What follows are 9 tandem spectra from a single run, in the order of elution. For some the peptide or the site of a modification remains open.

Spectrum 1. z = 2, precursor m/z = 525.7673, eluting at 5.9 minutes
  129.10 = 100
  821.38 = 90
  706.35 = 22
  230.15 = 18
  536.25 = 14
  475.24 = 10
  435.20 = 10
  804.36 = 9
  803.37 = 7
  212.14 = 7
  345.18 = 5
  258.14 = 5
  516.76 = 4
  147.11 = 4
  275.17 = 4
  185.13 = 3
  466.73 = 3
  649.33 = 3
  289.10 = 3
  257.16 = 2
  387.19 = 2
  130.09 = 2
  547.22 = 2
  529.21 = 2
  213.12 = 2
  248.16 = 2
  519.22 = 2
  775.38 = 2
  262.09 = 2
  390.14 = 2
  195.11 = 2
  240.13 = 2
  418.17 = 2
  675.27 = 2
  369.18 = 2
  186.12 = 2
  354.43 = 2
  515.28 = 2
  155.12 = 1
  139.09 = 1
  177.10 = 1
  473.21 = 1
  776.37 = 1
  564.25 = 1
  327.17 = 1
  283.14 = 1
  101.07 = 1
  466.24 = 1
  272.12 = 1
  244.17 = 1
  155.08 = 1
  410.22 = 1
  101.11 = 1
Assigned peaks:
- 129.10: y1-H2O
- 821.38: y7
- 706.35: y6
- 230.15: b2
- 536.25: y4
- 475.24: y8++
- 435.20: y3
- 804.36: y7-NH3
- 803.37: y7-H2O
- 212.14: b2-H2O
- 345.18: b3
- 258.14: b5++
- 516.76: precursor-H2O++
- 147.11: y1
- 275.17: y2
- 466.73: y8-NH3++
- 649.33: y5
- 289.10: internal C[Carbamidomethyl]Q
- 257.16: y2-H2O
- 387.19: internal N[Deamidated]GIT
- 130.09: y1-NH3
- 213.12: b2-NH3
- 519.22: y4-NH3
- 262.09: internal TC[Carbamidomethyl]
- 390.14: internal TC[Carbamidomethyl]Q
- 418.17: y3-NH3
- 515.28: b5
- 776.37: b7
- 327.17: b3-H2O
- 101.07: imm Q
- 466.24: y8-H2O++
- 101.11: imm K
Candidate sequences:
  TKN[Deamidated]GITC[Carbamidomethyl]QK	0.99
Modifications: deamidation on N3 and carbamidomethylation on C7
Molecular formula: C42H75N13O16S
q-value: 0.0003
Source protein: Plasminogen (PLG, P00747)
Location: 118-126
Neutral mass: 1049.520 Da
Stretches of unproven order: none

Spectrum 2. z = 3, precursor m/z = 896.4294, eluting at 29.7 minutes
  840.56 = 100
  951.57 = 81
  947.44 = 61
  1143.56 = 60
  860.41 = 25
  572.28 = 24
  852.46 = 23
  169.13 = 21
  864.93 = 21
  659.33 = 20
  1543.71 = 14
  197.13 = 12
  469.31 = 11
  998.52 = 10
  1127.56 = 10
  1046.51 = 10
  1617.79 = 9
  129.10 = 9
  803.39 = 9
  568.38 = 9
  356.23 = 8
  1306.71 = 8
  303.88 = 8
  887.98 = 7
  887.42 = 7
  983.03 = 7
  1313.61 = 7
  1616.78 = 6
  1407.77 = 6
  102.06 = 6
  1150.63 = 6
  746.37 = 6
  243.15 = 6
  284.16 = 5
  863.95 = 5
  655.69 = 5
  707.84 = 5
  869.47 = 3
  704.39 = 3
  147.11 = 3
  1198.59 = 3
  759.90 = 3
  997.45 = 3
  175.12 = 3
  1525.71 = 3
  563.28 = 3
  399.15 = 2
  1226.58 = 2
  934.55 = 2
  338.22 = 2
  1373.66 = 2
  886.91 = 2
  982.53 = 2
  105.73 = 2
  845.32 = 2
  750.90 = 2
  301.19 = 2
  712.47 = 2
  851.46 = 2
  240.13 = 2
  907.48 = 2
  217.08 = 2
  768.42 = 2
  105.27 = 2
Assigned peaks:
- 947.44: y10
- 1143.56: y12
- 860.41: y9
- 572.28: y12++
- 852.46: b8-H2O iso1
- 169.13: internal PV-CO
- 659.33: y6
- 1543.71: b14
- 197.13: internal PV
- 469.31: b4
- 998.52: b9
- 1127.56: b10
- 1046.51: y11
- 129.10: y1-H2O
- 803.39: y8
- 568.38: b5
- 356.23: b3
- 1313.61: b12
- 102.06: imm E
- 746.37: y7
- 243.15: b2
- 284.16: internal PVS
- 707.84: b13++
- 869.47: b8
- 147.11: y1
- 1198.59: b11
- 1525.71: b14-H2O
- 563.28: y12-H2O++
- 338.22: b3-H2O
- 1373.66: y14
- 851.46: b8-H2O
- 217.08: internal DT
Candidate sequences:
  NKIIVDDAEEADTEPVSGGSPSQAEK with an M+1 precursor	0.99
Modifications: none
Molecular formula: C111H180N30O47
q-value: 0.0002
Source protein: A-kinase anchor protein SPHKAP (SPHKAP, Q2M3C7)
Location: 1321-1346
Neutral mass: 2686.266 Da (M+1 peak)
Stretches of unproven order: N1-K2, D6-A8, P21-E25

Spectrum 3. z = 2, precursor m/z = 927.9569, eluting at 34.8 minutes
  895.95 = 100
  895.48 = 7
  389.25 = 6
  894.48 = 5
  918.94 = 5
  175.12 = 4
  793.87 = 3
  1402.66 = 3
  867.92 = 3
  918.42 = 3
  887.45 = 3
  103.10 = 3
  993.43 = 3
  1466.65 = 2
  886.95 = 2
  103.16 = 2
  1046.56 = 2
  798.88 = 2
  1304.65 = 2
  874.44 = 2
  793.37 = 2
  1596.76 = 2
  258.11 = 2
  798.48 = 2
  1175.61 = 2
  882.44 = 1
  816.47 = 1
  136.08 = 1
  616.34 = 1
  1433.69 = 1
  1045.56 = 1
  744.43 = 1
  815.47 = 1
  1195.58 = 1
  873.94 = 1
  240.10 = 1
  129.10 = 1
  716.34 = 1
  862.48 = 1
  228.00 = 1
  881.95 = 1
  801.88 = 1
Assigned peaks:
- 895.95: precursor-CH4SO++
- 389.25: y3
- 918.94: precursor-H2O++
- 175.12: y1
- 1402.66: b13-CH4SO
- 993.43: y9-NH3
- 1466.65: b13
Candidate sequences:
  IM[Oxidation]SVIREW[Dioxidation]GSGSDTLR	0.25
  something else	0.75
Neutral mass: 1853.899 Da

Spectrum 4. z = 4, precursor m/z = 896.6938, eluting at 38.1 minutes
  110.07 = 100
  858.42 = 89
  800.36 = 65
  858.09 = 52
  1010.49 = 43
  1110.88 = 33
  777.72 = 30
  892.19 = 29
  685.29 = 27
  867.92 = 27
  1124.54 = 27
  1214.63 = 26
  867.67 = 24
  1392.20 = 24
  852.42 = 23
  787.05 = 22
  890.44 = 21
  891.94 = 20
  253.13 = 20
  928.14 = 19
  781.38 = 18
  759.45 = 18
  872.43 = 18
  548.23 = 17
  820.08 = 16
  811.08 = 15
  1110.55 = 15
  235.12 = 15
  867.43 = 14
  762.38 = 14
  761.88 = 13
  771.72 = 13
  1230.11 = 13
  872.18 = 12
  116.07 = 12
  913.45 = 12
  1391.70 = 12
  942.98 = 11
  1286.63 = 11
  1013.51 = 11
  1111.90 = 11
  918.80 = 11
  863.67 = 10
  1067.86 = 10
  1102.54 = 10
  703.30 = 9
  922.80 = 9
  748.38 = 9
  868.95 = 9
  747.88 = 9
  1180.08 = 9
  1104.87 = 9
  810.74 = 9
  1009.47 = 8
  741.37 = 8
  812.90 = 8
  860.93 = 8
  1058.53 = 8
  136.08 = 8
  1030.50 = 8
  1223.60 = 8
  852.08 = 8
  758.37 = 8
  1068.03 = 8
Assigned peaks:
- 110.07: imm H
- 858.42: b22+++ iso1
- 800.36: y7
- 858.09: b22+++
- 1010.49: y9
- 1110.88: b29+++ iso1
- 892.19: precursor-NH3++++ iso1
- 685.29: y6-H2O
- 867.92: y30++++
- 1124.54: y10
- 1214.63: b10
- 1392.20: b24++ iso1
- 787.05: b20+++
- 890.44: b23+++
- 891.94: precursor-NH3++++
- 253.13: y2
- 928.14: b24+++
- 781.38: y14++
- 759.45: b6
- 548.23: internal PTGYE
- 820.08: b21+++
- 1110.55: b29+++
- 235.12: y2-H2O
- 762.38: b13++ iso1
- 761.88: b13++
- 116.07: y1
- 913.45: y8
- 1391.70: b24++
- 1286.63: b22++
- 1102.54: b19-H2O++
- 703.30: y6
- 868.95: b15++
- 1180.08: b20++
- 741.37: b19+++
- 136.08: imm Y
- 1030.50: y18++
- 1223.60: y11
- 1068.03: b18++
Candidate sequences:
  IRTKPYPWGDGNHTLFHNSHVNPLPTGYEHP with an M+2 precursor	0.99
Modifications: none
Molecular formula: C164H233N47O45
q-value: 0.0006
Source protein: Cytochrome c oxidase subunit 6A2, mitochondrial (COX6A2, Q02221)
Location: 67-97
Neutral mass: 3582.746 Da (M+2 peak)
Stretches of unproven order: R2-Y6, P7-D10, G11-H13, T14-L15, F16-H17, T26-E29

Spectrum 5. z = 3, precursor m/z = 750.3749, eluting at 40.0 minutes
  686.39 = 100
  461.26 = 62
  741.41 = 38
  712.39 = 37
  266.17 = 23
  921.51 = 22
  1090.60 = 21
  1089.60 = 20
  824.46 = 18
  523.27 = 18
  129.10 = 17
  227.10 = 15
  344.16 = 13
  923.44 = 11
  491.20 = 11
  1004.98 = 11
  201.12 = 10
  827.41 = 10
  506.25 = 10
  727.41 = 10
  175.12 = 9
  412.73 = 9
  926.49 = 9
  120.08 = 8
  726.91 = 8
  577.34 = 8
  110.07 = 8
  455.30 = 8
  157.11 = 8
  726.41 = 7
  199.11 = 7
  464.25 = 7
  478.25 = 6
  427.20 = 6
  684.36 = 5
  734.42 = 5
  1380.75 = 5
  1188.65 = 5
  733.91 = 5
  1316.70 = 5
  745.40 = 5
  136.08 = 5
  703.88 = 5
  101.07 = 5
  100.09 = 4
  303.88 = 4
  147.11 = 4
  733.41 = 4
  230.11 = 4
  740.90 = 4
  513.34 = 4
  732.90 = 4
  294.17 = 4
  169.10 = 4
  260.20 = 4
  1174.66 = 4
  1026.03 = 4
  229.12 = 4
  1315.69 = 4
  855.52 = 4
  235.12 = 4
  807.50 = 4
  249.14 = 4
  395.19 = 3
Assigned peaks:
- 461.26: y9++
- 921.51: y9
- 1090.60: y11 iso1
- 1089.60: y11
- 824.46: y8
- 201.12: a2
- 727.41: y7
- 175.12: y1
- 412.73: y8++
- 157.11: y1-H2O
- 1316.70: y13 iso1
- 101.07: imm Q
- 229.12: b2
- 1315.69: y13
- 395.19: internal PEPA
Candidate sequences:
  DITQC[Carbamidomethyl]SVQPEPAPPSASPLPR with an M+2 precursor	0.80
  something else	0.20
Neutral mass: 2248.103 Da (M+2 peak)

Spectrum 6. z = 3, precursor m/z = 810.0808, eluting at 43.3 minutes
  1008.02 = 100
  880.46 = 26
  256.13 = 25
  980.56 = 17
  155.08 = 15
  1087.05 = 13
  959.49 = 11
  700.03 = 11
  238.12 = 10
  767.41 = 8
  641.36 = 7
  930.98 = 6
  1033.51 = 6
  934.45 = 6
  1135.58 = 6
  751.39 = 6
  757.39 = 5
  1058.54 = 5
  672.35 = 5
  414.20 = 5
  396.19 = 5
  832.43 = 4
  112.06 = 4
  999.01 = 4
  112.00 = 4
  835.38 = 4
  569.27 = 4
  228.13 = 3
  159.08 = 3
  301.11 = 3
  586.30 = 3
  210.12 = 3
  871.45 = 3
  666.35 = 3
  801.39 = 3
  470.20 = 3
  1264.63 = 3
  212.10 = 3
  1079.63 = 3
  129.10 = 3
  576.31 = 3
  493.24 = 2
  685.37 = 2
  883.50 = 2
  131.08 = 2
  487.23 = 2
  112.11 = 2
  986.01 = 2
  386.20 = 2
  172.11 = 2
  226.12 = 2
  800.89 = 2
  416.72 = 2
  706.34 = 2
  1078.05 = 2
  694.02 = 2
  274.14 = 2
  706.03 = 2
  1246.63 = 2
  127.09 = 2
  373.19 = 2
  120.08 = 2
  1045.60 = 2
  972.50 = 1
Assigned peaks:
- 1008.02: y19++
- 880.46: y16++
- 256.13: b3
- 155.08: internal PG
- 1087.05: y21++
- 959.49: y18++
- 238.12: b3-H2O
- 767.41: y14++
- 930.98: y17++
- 1135.58: y22++
- 757.39: y22+++
- 1058.54: y20++
- 414.20: b5
- 396.19: b5-H2O
- 832.43: y8
- 999.01: y19-H2O++
- 228.13: a3
- 159.08: b2
- 871.45: y16-H2O++
- 1264.63: y12
- 493.24: b6-H2O
- 131.08: a2
- 386.20: a5
- 416.72: y8++
- 1078.05: b21++
- 274.14: y3
- 1246.63: y12-H2O
- 127.09: internal PG-CO
- 120.08: imm F
Candidate sequences:
  ASPGTPGTPELRPTFSPAFSRPSA	0.90
Modifications: none
Molecular formula: C108H166N30O34
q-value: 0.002
Source protein: LIM domain-binding protein 3 (LDB3, O75112)
Location: 128-151
Neutral mass: 2427.221 Da
Stretches of unproven order: A1-S2, P9-E10, L11-R12, P13-S16, P17-R21, P22-A24

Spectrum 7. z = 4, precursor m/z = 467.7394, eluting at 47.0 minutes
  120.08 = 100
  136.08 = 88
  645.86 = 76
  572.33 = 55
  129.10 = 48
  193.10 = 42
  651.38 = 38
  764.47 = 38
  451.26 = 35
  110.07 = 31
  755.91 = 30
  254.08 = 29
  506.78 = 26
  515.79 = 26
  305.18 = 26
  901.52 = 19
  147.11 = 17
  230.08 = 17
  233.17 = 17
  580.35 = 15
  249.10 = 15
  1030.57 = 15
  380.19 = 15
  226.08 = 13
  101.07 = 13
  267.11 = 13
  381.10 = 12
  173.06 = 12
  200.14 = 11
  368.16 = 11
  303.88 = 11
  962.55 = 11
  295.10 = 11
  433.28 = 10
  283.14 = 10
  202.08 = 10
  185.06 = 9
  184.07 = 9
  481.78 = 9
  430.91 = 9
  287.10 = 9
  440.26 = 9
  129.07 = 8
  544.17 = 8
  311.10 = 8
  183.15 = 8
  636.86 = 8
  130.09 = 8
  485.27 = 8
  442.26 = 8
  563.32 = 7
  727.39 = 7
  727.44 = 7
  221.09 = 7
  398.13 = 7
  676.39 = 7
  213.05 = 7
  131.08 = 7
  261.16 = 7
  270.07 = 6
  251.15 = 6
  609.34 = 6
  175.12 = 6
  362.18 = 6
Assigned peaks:
- 120.08: imm F
- 136.08: imm Y
- 645.86: y11++
- 572.33: y10++
- 129.10: y1-H2O
- 193.10: internal GY-CO
- 651.38: y6
- 764.47: y7
- 451.26: y8++
- 110.07: imm H
- 755.91: y13++
- 506.78: y9-H2O++
- 515.79: y9++
- 305.18: y3
- 901.52: y8
- 147.11: y1
- 230.08: b2
- 233.17: internal FL-CO
- 580.35: y5
- 249.10: internal EH-H2O
- 1030.57: y9
- 380.19: internal LEH
- 101.07: internal GA-CO
- 267.11: internal EH
- 173.06: internal N[Deamidated]G
- 368.16: internal GYF
- 433.28: y4
- 202.08: a2
- 430.91: y11+++
- 287.10: b3
- 129.07: internal GA
- 636.86: y11-H2O++
- 130.09: y1-NH3
- 485.27: y12+++
- 442.26: y8-H2O++
- 563.32: y5-NH3
- 727.39: y12++
- 221.09: internal GY
- 398.13: b5-NH3
- 213.05: b2-NH3
- 261.16: internal FL
- 270.07: b3-NH3
- 251.15: internal HL
- 362.18: internal LEH-H2O
Candidate sequences:
  NN[Deamidated]GAGYFLEHLAFKGTK	0.95
Modifications: deamidation on N2
Molecular formula: C86H126N22O25
Source protein: Cytochrome b-c1 complex subunit 1, mitochondrial (UQCRC1, P31930)
Location: 86-102
Neutral mass: 1866.928 Da
Stretches of unproven order: N1-N2, G15-T16

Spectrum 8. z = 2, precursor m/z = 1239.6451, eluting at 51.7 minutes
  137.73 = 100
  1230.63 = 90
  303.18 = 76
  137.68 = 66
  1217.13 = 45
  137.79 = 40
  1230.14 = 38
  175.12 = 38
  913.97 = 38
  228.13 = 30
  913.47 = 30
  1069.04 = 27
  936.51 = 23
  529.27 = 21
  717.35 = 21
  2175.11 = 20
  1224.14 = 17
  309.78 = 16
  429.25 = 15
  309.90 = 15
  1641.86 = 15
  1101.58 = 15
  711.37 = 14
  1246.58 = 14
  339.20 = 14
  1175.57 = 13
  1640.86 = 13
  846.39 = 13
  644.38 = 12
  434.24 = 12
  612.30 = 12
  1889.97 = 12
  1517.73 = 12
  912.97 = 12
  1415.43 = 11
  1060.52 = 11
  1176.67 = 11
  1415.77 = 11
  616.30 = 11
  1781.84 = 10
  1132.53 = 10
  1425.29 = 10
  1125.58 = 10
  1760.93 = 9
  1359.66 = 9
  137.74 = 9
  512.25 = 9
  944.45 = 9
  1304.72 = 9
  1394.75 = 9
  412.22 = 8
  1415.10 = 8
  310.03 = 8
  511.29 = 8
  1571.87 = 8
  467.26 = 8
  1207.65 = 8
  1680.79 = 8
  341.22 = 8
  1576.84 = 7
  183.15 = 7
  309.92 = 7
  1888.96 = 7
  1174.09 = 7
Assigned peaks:
- 1230.63: precursor-NH3++
- 303.18: y2
- 1230.14: precursor-H2O++
- 175.12: y1
- 228.13: b2
- 1069.04: y18++
- 529.27: y4
- 717.35: y6
- 2175.11: b19
- 1246.58: y10-NH3
- 339.20: internal PIQ
- 846.39: y7
- 1517.73: y13-NH3
- 1060.52: y18-NH3++
- 616.30: y5
- 1781.84: y15-NH3
- 1132.53: y9-NH3
- 1125.58: y19++
- 1760.93: b15
- 1359.66: y11-NH3
- 512.25: y4-NH3
- 1680.79: y14-NH3
- 341.22: b3
- 1174.09: y20-NH3++
Candidate sequences:
  INLPIQTYSALNFRETSPEQR with an M+1 precursor	0.90
Modifications: none
Molecular formula: C109H173N31O35
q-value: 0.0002
Source protein: Desmin (DES, P17661)
Location: 416-436
Neutral mass: 2477.276 Da (M+1 peak)
Stretches of unproven order: I1-N2, P4-R14, P18-E19

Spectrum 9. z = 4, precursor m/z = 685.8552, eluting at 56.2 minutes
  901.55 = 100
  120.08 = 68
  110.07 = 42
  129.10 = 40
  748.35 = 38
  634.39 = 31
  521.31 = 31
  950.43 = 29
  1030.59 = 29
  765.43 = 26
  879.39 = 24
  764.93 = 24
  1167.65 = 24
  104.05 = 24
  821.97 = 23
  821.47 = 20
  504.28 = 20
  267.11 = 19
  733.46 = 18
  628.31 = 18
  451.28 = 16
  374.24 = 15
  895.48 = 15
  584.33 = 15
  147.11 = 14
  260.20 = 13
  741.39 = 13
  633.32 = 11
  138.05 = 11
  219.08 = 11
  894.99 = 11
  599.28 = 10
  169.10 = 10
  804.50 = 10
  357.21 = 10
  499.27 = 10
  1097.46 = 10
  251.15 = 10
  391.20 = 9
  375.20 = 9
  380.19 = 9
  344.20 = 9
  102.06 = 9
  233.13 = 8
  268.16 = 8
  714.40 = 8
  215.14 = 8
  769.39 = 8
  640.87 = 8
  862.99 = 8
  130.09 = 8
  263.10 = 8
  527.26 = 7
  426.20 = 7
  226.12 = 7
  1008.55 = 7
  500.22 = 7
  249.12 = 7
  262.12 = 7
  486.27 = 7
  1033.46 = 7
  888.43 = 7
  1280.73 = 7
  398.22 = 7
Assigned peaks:
- 901.55: y8
- 120.08: imm F
- 110.07: imm H
- 129.10: y1-H2O
- 748.35: b6
- 634.39: y5
- 521.31: y4
- 950.43: b8
- 1030.59: y9
- 765.43: y13++ iso1
- 879.39: b7
- 764.93: y13++
- 1167.65: y10
- 104.05: imm M
- 821.97: y14++ iso1
- 821.47: y14++
- 504.28: b4
- 267.11: internal HE
- 733.46: y6
- 451.28: y8++
- 374.24: y3
- 895.48: y15++ iso1
- 584.33: y10++
- 147.11: y1
- 260.20: y2
- 633.32: b5
- 219.08: internal AM[Oxidation]
- 894.99: y15++
- 169.10: internal PA
- 804.50: y7
- 357.21: y3-NH3
- 499.27: internal TFLH
- 1097.46: b9
- 251.15: internal LH
- 391.20: b3
- 375.20: internal LFN
- 380.19: internal LHE
- 102.06: imm E
- 268.16: internal PAV
- 714.40: y12++
- 215.14: internal LT
- 640.87: y11++
- 862.99: y15-CH4SO++
- 130.09: y1-NH3
- 263.10: b2
- 527.26: internal FLHE
- 249.12: internal TF
- 262.12: internal FN
- 486.27: b4-H2O
- 1033.46: b9-CH4SO
- 1280.73: y11
- 398.22: internal FLH
Candidate sequences:
  FDKIEDMAM[Oxidation]LTFLHEPAVLFNLK with an M+2 precursor	0.99
Modifications: oxidation on M9
Molecular formula: C127H196N28O35S2
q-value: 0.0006
Source protein: Myosin-6 (MYH6, P13533)
Location: 84-106
Neutral mass: 2739.392 Da (M+2 peak)
Stretches of unproven order: F1-D2

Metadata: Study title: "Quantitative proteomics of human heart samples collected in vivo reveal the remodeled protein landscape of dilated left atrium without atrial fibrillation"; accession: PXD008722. Species: Homo sapiens. Conditions of this sample: material: right atrium biopsy; clinical group: mitral valve regurgitation; fraction: 5. For digestion, trypsin was used. MS2 spectra: HCD, acquired on Q Exactive.